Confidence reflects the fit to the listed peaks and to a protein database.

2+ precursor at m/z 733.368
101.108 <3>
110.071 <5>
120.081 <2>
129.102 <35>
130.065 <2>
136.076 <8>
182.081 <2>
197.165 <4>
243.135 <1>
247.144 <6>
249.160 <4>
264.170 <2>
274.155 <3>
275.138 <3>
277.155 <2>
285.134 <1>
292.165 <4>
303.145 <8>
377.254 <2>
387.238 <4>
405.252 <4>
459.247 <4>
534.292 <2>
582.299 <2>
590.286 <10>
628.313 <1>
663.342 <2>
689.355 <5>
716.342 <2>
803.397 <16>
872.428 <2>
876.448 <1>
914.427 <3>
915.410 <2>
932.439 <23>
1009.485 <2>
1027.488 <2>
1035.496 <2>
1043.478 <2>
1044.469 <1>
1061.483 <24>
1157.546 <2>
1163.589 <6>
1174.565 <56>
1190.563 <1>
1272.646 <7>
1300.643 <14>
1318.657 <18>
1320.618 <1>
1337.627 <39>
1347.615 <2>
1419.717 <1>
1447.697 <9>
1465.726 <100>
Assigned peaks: a1 = 101.108 | immonium H = 110.071 | immonium F = 120.081 | immonium Y = 136.076 | internal LE = 243.135 | internal YL-CO = 249.160 | a2 = 264.170 | b2-H2O = 274.155 | b2-NH3 = 275.138 | internal YL = 277.155 | y2-H2O = 285.134 | b2 = 292.165 | y2 = 303.145 | a3 = 377.254 | b3-H2O = 387.238 | b3 = 405.252 | y3 = 459.247 | b4 = 534.292 | b9^2 = 582.299 | y4 = 590.286 | b5 = 663.342 | y5 = 689.355 | y6 = 803.397 | b7 = 876.448 | y7-H2O = 914.427 | y7-NH3 = 915.410 | y7 = 932.439 | y8-H2O = 1043.478 | y8-NH3 = 1044.469 | y8 = 1061.483 | y9-NH3 = 1157.546 | b9 = 1163.589 | y9 = 1174.565 | a10 = 1272.646 | b10 = 1300.643 | y10-NH3 = 1320.618 | y10 = 1337.627 | p = 1465.726
Proposed peptide: KYLEENVMRHF
Confidence in the match: firm
Modifications: none
Chemical formula: C66H100N18O18S
Explained intensity: 81%
Cleavages seen: 10 of 10
Species: Homo sapiens
Neutral mass: 1464.721 Da
Stretches of unproven order: none

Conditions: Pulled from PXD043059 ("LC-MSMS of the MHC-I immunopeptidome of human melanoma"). Sampled organism(s): Homo sapiens. Conditions of this sample: extract: MHC class I immunoprecipitated peptides. These are peptides measured without any protease digest. The instrument used was orbitrap.